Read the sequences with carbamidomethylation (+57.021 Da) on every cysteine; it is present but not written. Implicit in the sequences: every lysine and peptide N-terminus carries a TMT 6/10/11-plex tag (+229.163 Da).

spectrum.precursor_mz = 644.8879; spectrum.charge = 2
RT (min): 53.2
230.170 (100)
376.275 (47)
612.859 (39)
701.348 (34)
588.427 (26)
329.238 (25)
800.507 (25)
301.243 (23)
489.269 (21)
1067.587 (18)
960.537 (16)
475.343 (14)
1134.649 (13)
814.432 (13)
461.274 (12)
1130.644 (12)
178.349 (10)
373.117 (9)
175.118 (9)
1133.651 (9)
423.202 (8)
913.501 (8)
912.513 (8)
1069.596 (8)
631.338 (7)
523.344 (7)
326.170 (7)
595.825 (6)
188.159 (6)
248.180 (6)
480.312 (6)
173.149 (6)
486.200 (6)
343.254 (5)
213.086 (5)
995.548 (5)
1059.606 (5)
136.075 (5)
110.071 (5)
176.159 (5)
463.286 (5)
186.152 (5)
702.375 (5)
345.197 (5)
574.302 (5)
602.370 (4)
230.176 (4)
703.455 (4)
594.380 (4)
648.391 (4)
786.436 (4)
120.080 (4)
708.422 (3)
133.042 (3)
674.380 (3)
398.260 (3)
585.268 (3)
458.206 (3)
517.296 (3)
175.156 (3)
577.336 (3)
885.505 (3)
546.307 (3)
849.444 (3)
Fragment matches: y1 376.275 | y2 475.343 | y3 588.427 | y4 703.455 | y5 800.507 | y6 960.537 | b1 329.238 | b2 489.269 | b4 701.348 | b5 814.432 | b6 913.501 | a1 301.243 | a2 461.274 | a5 786.436 | a6 885.505 | int(PDL) 326.170 | int(CPD) 373.117 | int(CPDL) 486.200 | immonium C(cam) 133.042 | cleaved tag 230.170
Best candidate: VCPDLVK, near certain, 99%
PTMs: only the fixed ones
Calculated mass: 1287.7626 Da
Precursor mass error: -1.1 ppm
Intensity explained: 58%
Cleavages seen: 6 of 6
Measured neutral mass: 1287.761 Da
Termini: one end was not made by the enzyme
Residues the ladder does not order: none

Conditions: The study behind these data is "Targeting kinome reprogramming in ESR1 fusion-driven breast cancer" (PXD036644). Organisms in this study: Homo sapiens and Mus musculus. The study profiles proteome, phosphoproteome and enriched kinome of estrogen receptor-positive breast cancer patient-derived xenograft tumors, including ESR1 fusion-driven models, to find kinase reprogramming that could be targeted. Tumors were compared in multiplexed TMT experiments with deep fractionation and by targeted kinobead assays. Sample details: material: patient-derived xenograft tumor; clinical group: ER-positive breast cancer; fraction: 05. Proteins were subjected to digestion with trypsin. Acquisition details: instrument LTQ Orbitrap, fragmentation HCD.